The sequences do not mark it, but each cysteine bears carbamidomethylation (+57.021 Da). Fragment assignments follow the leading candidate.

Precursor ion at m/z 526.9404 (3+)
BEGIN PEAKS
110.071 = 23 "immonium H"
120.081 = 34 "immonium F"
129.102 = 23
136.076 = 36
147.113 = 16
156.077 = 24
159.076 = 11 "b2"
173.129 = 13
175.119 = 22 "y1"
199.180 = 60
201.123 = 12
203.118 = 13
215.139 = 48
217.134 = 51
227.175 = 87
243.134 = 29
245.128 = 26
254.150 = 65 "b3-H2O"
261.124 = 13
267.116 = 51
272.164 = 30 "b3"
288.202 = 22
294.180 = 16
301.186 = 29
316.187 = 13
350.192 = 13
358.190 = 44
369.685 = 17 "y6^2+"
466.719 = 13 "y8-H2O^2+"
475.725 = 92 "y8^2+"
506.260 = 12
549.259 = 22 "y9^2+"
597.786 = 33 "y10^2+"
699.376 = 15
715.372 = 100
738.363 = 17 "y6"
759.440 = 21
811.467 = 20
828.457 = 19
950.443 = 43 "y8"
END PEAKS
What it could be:
1. ASIIPFPDHNQSPR (confident, 99%)
Mods: none; Share of listed intensity explained: 34%; Cleavages seen: 7 of 13; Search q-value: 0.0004; Measured neutral mass: 1577.799 Da

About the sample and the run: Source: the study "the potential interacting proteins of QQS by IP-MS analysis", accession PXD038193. The material is from Arabidopsis thaliana. Anthers at flower stages 12-15 were collected; proteins were immunoprecipitated via the FLAG or GFP tag and analysed by LC-MS/MS on an LTQ instrument. The sample: material: anthers; time: flower stage 12-15; genotype: QQS overexpression (35S:QQS-GFP); extract: anti-GFP immunoprecipitation. Proteins were proteolysed with trypsin. Instrument: LTQ (fragmentation by HCD).